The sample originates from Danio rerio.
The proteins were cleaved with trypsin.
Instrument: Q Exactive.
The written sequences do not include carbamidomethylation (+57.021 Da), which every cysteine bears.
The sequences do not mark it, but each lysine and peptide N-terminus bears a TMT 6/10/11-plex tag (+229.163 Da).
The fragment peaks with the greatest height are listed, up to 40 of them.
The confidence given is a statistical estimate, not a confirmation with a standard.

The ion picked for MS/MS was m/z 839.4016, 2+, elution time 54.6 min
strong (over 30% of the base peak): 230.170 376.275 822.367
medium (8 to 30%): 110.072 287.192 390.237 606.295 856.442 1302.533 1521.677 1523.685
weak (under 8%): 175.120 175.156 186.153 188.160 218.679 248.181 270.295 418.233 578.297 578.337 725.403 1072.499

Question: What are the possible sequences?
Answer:
1. GMGMTDMFSDK: confident, 99%

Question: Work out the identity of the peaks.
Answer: cleaved tag at 230.170; y1 at 376.275; b6 at 822.367; b1 at 287.192; y5 at 856.442; a2 at 390.237; b10 at 1302.533; b4 at 606.295; y3 at 578.337; b2 at 418.233; y4 at 725.403; a4 at 578.297

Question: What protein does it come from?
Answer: Thyroxine-binding globulin (serpina7, F8W5C3), residues 319 to 329.

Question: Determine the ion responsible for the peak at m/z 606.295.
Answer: The ion b4 gives the peak at m/z 606.295; it corresponds to the first 4 residues (GMGM), charge 1+.